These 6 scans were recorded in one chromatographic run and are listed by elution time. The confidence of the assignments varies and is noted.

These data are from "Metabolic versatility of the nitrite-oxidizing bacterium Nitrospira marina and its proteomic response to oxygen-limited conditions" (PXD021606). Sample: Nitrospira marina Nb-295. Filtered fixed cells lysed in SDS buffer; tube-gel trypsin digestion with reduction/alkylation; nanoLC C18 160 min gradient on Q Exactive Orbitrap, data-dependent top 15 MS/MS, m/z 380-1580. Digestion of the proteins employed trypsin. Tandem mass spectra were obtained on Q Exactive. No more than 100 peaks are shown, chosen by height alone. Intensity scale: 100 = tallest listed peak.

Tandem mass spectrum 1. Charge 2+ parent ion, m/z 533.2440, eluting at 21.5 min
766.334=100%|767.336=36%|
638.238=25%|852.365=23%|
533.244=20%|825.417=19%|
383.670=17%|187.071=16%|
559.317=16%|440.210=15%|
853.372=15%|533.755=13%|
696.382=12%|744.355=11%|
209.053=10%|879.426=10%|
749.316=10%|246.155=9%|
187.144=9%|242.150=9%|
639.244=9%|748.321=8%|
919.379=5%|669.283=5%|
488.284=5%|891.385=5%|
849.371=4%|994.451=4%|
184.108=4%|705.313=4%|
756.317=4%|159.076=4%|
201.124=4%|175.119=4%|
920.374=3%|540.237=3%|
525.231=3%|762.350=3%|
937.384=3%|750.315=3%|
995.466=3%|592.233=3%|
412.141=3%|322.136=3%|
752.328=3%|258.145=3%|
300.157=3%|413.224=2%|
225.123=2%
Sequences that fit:
1) ADLPEQNEK and a sodium ion in place of a proton (+21.982 Da), position not fixed by the fragments: 90%
Ion assignments:
y(6) 766.334
y(6)+i 767.336
precursor^2 533.244
y(6)^2 383.670
b(2) 187.071
y(7)^2 440.210
y(7) 879.426
y(6)-NH3 749.316
y(6)-H2O 748.321
b(8) 919.379
y(5) 669.283
a(8) 891.385
y(8) 994.451
a(2) 159.076
b(8)+i 920.374
y(4) 540.237
y(6)-NH3+i 750.315
b(3) 300.157

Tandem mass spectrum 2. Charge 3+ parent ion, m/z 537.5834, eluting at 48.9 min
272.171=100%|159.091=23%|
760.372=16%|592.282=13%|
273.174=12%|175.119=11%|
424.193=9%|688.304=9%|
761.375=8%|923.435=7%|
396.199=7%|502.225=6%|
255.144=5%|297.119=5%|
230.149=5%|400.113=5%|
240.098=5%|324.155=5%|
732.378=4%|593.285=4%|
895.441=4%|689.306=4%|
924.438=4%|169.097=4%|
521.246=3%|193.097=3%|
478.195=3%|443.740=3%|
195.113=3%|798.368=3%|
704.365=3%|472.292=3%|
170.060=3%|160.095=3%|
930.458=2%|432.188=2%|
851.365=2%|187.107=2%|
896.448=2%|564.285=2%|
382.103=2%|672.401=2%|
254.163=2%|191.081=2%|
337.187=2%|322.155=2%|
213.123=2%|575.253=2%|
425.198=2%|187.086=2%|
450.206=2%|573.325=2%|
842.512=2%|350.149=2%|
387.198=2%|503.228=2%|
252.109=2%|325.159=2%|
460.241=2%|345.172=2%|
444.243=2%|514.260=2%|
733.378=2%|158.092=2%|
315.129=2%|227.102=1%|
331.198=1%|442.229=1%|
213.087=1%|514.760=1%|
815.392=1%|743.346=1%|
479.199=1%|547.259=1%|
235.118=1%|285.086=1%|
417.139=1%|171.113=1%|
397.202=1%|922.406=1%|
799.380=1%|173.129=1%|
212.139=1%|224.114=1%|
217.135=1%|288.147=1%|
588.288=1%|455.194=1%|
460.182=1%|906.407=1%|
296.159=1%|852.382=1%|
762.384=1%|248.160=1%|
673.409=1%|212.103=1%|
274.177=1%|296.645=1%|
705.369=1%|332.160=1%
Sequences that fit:
1) ATGH[Carbamidomethyl]PAPAYWDDPR: 70%
Ion assignments:
y(2) 272.171
Imm-W 159.091
b(8) 760.372
b(6) 592.282
y(2)+i 273.174
y(1) 175.119
b(4) 424.193
y(5) 688.304
b(8)+i 761.375
b(9) 923.435
a(4) 396.199
y(4) 502.225
y(2)-NH3 255.144
a(8) 732.378
b(6)+i 593.285
a(9) 895.441
y(5)+i 689.306
b(9)+i 924.438
internal-PA 169.097
b(5) 521.246
Imm-W+i 160.095
y(6) 851.365
a(9)+i 896.448
a(6) 564.285
y(2)-H2O 254.163
internal-PAPA 337.187
internal-YW-CO 322.155
b(4)+i 425.198
internal-TGH[Carbamidomethyl]P 450.206
internal-YW 350.149
y(3) 387.198
y(4)+i 503.228
internal-GH[Carbamidomethyl] 252.109
b(7)^2 345.172
a(8)+i 733.378
y(1)-NH3 158.092
internal-DP 213.087
internal-WDD 417.139
a(4)+i 397.202
y(7) 922.406
internal-GH[Carbamidomethyl]-CO 224.114
b(8)+2i 762.384
b(3)-H2O 212.103
y(2)+2i 274.177
b(6)^2 296.645
internal-PAY 332.160

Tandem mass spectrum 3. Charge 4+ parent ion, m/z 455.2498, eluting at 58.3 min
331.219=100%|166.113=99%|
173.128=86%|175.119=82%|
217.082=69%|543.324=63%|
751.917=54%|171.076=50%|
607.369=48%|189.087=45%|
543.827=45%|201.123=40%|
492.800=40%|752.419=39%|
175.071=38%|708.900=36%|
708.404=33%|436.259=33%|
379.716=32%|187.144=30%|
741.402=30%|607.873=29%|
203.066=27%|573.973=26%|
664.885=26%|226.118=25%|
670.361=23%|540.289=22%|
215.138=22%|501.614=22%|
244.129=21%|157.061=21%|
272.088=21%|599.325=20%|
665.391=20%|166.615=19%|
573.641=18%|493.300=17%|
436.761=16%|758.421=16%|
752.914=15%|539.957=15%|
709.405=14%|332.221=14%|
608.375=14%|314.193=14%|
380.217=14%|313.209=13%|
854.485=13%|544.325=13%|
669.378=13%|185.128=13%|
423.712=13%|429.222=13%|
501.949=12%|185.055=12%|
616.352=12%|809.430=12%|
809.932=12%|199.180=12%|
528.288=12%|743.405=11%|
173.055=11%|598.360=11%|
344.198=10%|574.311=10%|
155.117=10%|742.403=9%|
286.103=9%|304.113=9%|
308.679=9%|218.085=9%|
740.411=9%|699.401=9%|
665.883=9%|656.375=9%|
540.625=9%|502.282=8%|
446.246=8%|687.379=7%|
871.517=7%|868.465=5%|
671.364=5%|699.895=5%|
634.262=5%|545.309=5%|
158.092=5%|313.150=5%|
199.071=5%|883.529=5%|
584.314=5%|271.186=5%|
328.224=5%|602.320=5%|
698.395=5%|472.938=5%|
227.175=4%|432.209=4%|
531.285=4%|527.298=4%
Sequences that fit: none found

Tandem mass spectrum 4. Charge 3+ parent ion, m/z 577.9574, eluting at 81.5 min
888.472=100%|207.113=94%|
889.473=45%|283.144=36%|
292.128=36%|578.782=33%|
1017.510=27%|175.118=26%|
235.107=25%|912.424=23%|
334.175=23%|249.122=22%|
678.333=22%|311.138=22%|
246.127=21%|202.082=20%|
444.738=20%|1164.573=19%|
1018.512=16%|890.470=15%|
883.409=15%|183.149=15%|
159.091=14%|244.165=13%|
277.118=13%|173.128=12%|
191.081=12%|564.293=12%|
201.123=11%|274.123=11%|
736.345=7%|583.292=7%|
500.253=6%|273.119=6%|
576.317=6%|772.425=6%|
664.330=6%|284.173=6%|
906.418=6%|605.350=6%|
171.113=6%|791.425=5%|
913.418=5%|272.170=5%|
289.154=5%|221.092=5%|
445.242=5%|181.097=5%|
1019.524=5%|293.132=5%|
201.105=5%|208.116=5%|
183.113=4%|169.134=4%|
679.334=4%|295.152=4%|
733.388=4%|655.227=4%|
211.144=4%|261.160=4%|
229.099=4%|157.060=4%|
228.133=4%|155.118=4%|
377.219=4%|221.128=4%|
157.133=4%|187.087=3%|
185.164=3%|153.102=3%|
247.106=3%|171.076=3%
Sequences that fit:
1) AYGLYFEPLNC[Carbamidomethyl]SK[Methyl]R: 85%
PTMs: carbamidomethylation on C11 and methylation on K13 | Chemical formula: C79H118N20O22S | Theoretical neutral mass: 1730.8450 Da | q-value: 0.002 | Order taken from the database: A1-Y2, C11-K13
Ion assignments:
y(7) 888.472
a(2) 207.113
y(7)+i 889.473
internal-YF-CO 283.144
b(3) 292.128
y(8) 1017.510
y(1) 175.118
b(2) 235.107
internal-YGL 334.175
internal-FE-CO 249.122
y(5) 678.333
internal-YF 311.138
y(7)^2 444.738
y(9) 1164.573
y(8)+i 1018.512
y(7)+2i 890.470
internal-PL-CO 183.149
internal-FE 277.118
y(4) 564.293
y(8)-H2O^2 500.253
y(10)^2 664.330
internal-GL 171.113
y(6) 791.425
internal-YG 221.092
y(7)^2+i 445.242
b(3)+i 293.132
a(2)+i 208.116
y(5)+i 679.334
internal-PL 211.144
internal-LN 228.133

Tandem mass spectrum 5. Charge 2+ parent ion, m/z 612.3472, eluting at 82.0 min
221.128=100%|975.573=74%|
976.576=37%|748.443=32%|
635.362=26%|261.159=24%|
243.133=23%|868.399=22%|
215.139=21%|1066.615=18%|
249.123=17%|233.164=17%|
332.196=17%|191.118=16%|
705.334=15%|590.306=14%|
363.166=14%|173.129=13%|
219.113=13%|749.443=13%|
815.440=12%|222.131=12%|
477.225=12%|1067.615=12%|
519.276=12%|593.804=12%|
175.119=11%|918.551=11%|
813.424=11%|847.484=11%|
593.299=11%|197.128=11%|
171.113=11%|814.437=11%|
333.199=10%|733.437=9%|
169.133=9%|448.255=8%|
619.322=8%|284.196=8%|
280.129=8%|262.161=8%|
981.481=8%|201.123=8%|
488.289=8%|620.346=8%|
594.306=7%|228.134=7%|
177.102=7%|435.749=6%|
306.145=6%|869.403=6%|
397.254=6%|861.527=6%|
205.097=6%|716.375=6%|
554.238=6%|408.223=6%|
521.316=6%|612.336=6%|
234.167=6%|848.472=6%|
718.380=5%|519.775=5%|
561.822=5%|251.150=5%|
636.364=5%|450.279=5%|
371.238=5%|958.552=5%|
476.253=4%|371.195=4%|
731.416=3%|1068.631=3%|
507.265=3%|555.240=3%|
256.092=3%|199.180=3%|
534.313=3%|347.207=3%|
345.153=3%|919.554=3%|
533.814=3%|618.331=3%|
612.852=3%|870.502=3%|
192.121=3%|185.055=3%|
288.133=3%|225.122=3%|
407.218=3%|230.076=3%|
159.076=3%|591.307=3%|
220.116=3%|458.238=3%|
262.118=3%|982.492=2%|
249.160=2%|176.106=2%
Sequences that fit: no peptide assigned

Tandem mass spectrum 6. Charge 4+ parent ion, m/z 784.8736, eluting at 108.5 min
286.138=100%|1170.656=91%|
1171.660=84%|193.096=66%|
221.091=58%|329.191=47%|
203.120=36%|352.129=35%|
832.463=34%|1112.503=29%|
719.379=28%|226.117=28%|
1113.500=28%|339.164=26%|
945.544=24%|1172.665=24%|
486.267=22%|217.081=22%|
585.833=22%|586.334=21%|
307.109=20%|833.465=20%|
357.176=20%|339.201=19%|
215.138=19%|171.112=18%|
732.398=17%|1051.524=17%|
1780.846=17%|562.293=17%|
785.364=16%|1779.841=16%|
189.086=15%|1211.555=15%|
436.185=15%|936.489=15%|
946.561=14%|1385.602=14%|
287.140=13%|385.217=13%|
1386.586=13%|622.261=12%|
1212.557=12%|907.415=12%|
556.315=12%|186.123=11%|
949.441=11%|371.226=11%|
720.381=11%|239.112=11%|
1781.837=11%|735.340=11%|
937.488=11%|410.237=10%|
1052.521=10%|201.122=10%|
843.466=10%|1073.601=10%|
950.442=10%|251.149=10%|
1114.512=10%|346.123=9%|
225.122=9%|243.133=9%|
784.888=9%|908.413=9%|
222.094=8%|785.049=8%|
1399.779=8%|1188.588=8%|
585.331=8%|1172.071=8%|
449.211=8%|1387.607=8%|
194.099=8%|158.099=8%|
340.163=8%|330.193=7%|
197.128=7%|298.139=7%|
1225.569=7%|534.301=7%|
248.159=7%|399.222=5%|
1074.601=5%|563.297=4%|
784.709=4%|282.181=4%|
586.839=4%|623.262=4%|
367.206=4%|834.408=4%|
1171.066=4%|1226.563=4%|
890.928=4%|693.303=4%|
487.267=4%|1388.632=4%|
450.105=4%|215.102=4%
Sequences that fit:
1) GYMVSEEPDVHLPLALC[Propionamide]C[Carbamidomethyl]DGFFVTHTK: 90%
PTMs: propionamide on C17 and carbamidomethylation on C18 | Chemical formula: C140H210N34O42S3 | Theoretical neutral mass: 3135.4504 Da | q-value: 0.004 | Order taken from the database: G1-Y2, V4-E7, P8-L12, P13-L16, G20-F21, T26-K27
Ion assignments:
a(2) 193.096
b(2) 221.091
b(3) 352.129
y(4) 486.267
y(6) 732.398
y(9) 1051.524
y(15)+i 1780.846
internal-PDVHL 562.293
y(15) 1779.841
y(10) 1211.555
y(8) 936.489
y(11) 1385.602
y(3) 385.217
y(10)+i 1212.557
y(15)+2i 1781.837
y(8)+i 937.488
y(9)+i 1052.521
internal-SEE 346.123
b(2)+i 222.094
y(5) 585.331
internal-PDVH 449.211
a(2)+i 194.099
y(2) 248.159
internal-PDVHL+i 563.297
internal-PLA 282.181
y(3)-H2O 367.206
y(20)^2 1171.066
y(11)^2 693.303
y(4)+i 487.267
internal-C[Propionamide]C[Carbamidomethyl]D 450.105